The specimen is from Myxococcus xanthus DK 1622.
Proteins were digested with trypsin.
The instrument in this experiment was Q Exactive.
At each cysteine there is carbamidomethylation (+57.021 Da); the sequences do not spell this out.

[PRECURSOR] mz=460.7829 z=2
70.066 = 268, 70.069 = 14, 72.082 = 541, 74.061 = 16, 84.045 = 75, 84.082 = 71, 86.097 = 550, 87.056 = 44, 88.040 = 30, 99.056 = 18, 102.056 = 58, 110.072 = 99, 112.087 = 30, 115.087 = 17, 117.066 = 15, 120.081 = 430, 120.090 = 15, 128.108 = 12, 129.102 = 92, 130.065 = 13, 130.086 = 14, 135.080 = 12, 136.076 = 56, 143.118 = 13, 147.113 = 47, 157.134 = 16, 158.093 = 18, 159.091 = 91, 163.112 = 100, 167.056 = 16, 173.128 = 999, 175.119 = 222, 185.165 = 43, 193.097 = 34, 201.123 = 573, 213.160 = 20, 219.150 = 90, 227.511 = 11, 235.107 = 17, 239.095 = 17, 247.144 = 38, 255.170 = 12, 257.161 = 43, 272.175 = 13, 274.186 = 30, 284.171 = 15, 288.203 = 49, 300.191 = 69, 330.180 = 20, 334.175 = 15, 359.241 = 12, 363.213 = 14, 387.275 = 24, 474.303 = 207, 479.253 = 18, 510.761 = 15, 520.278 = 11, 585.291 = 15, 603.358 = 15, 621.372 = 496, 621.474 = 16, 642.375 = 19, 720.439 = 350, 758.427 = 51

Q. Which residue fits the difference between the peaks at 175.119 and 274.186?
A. The interval measures 99.067 and matches valine (V), residue mass 99.068.

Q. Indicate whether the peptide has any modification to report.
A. No, nothing to report.

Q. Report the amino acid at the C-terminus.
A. R, that is, arginine.

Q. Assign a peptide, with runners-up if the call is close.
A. SLVFSLVR 99%

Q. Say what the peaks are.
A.
| m/z | ion |
|---|---|
| 72.082 | Imm-V |
| 86.097 | Imm-L/I |
| 112.087 | Imm-R-NH3 |
| 120.081 | Imm-F |
| 158.093 | y1-NH3 |
| 173.128 | a2 |
| 175.119 | y1 |
| 185.165 | internal LV-CO |
| 201.123 | b2 |
| 213.160 | internal LV |
| 219.150 | internal VF-CO |
| 235.107 | internal FS |
| 247.144 | internal VF |
| 257.161 | y2-NH3 |
| 274.186 | y2 |
| 300.191 | b3 |
| 334.175 | internal VFS |
| 387.275 | y3 |
| 474.303 | y4 |
| 603.358 | y5-H2O |
| 621.372 | y5 |
| 720.439 | y6 |

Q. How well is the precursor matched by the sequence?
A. From the calculated m/z, 460.7818, an error of +2.3 ppm follows.